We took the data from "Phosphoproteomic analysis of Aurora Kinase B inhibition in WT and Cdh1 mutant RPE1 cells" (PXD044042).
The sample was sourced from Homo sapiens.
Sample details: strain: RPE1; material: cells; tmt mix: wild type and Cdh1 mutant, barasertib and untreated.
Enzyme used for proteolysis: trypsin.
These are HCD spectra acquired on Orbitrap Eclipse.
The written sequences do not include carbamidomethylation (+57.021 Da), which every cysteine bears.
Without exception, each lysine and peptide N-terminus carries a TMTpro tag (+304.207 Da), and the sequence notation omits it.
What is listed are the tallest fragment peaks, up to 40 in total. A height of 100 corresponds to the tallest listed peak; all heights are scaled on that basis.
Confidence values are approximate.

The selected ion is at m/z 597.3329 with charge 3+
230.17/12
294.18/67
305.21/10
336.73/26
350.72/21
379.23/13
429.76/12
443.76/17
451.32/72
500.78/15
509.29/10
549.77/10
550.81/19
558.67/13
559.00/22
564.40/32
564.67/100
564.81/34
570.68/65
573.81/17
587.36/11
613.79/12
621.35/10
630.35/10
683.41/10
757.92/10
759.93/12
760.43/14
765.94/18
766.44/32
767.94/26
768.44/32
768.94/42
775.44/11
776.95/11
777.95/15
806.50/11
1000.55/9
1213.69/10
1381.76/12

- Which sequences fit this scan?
  RGS[+79.9663]IGENQIK
Assignment confidence: 99%
Also possible: n/a

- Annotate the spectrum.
  294.18: b3-H3PO4++, 305.21: cleaved tag, 350.72: b4-H3PO4++, 379.23: b5-H3PO4++, 443.76: b6-H3PO4++, 451.32: y1, 500.78: b7-H3PO4++, 549.77: b7++, 564.40: y2, 564.67: precursor-H3PO4+++, 564.81: b8-H3PO4++, 587.36: b3-H3PO4, 613.79: b8++, 621.35: b9-H3PO4++, 806.50: y4, 1000.55: b7-H3PO4

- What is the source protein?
  Isoform 4 of Caldesmon (CALD1, Q05682-4), residues 200 to 209.

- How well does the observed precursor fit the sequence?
  Error in ppm: +1.4 (calculated m/z 597.3321).

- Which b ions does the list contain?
  b7 and b8.

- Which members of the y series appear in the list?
  y1, y2 and y4.